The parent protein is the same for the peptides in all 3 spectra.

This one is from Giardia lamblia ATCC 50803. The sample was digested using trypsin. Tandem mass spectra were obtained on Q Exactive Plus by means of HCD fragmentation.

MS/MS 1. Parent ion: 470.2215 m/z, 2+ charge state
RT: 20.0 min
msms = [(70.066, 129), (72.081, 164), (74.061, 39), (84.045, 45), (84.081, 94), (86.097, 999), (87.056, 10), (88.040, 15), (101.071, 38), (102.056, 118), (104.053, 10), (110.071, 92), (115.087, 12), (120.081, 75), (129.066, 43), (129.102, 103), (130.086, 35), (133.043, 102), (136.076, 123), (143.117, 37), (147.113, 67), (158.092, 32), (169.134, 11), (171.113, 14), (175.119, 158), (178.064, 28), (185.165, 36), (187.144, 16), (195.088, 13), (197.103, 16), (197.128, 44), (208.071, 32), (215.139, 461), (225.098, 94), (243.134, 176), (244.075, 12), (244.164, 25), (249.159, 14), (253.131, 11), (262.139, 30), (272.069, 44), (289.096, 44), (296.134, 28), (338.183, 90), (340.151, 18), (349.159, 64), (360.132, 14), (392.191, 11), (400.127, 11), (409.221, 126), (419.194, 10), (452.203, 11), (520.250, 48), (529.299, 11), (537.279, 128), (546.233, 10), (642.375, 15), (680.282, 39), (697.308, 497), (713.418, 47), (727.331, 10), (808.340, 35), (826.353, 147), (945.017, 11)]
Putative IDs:
#1 LEC[Carbamidomethyl]QAYR (99%)
Matched peaks: 86.097 (imm. L/I), 697.308 (y5), 215.139 (a2), 243.134 (b2), 175.119 (y1), 826.353 (y6), 537.279 (y4), 409.221 (y3), 136.076 (imm. Y), 102.056 (imm. E), 133.043 (imm. C(cam)), 338.183 (y2), 349.159 (y5^2), 520.250 (y4-NH3), 84.045 (imm. E-H2O), 289.096 (internal C[Carbamidomethyl]Q), 680.282 (y5-NH3), 101.071 (imm. Q), 808.340 (y6-H2O), 158.092 (y1-NH3), 360.132 (internal C[Carbamidomethyl]QA), 392.191 (y3-NH3)

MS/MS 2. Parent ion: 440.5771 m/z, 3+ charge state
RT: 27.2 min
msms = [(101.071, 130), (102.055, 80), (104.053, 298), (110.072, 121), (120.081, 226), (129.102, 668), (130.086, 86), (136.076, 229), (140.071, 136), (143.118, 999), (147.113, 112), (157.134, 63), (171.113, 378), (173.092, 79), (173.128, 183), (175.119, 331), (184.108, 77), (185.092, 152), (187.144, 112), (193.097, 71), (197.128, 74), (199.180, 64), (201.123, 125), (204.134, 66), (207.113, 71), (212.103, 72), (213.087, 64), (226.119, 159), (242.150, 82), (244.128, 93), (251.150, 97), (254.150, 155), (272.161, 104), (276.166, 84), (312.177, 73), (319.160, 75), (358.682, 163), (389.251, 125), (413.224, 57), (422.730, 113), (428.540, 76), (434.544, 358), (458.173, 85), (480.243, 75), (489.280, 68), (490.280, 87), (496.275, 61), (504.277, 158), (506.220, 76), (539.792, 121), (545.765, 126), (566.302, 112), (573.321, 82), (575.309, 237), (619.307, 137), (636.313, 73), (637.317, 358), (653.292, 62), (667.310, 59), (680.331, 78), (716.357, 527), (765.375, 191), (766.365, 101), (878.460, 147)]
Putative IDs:
#1 AVASILQSHTHR (99%)
Matched peaks: 143.118 (a2), 171.113 (b2), 637.317 (y5), 175.119 (y1), 575.309 (y10^2), 765.375 (y6), 254.150 (internal ASI-H2O), 878.460 (y7), 619.307 (y5-H2O), 101.071 (imm. Q), 110.072 (imm. H), 539.792 (y9^2), 566.302 (y10-H2O^2), 272.161 (internal ASI), 242.150 (b3), 319.160 (y5^2), 312.177 (y2), 496.275 (y8^2), 413.224 (y3)

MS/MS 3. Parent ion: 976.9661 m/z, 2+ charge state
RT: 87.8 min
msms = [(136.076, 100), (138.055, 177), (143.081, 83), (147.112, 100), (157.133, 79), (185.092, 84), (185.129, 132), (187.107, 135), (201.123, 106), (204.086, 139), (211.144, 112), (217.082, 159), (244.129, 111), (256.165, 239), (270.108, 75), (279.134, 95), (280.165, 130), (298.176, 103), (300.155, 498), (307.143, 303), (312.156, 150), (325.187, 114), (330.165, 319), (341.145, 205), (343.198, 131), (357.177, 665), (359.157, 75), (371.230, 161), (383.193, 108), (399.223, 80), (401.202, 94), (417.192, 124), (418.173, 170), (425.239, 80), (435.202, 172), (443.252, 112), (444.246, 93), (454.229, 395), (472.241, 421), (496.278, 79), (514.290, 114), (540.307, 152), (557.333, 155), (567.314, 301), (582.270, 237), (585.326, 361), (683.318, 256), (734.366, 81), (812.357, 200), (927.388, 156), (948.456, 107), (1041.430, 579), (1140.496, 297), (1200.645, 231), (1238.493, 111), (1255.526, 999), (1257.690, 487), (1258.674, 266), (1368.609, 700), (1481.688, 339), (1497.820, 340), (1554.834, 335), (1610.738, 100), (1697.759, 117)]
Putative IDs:
#1 AALSELIDVNDETFQC[Carbamidomethyl]K (99%)
Matched peaks: 1255.526 (y10), 1368.609 (y11), 1041.430 (y8), 472.241 (b5), 454.229 (b5-H2O), 585.326 (b6), 1481.688 (y12), 330.165 (internal LSE), 307.143 (y2), 567.314 (b6-H2O), 1140.496 (y9), 683.318 (y5), 256.165 (b3), 582.270 (y4), 812.357 (y6), 435.202 (y3), 418.173 (y3-NH3), 217.082 (internal SE), 927.388 (y7), 557.333 (a6), 312.156 (internal LSE-H2O), 185.129 (internal AL), 343.198 (b4), 417.192 (y3-H2O), 1697.759 (y14), 325.187 (b4-H2O), 443.252 (internal LSEL), 1238.493 (y10-NH3), 201.123 (internal LS), 147.112 (y1), 1610.738 (y13), 401.202 (internal ALSE), 444.246 (a5), 143.081 (b2), 157.133 (internal AL-CO)

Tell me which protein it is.
Proteasome subunit alpha type (GL50803_0015099, A8BSF1, Giardia intestinalis).

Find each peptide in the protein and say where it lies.
LECQAYR (91-97), AVASILQSHTHR (112-123), AALSELIDVNDETFQCK (194-210).

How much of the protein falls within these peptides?
36 of its 214 residues (17%).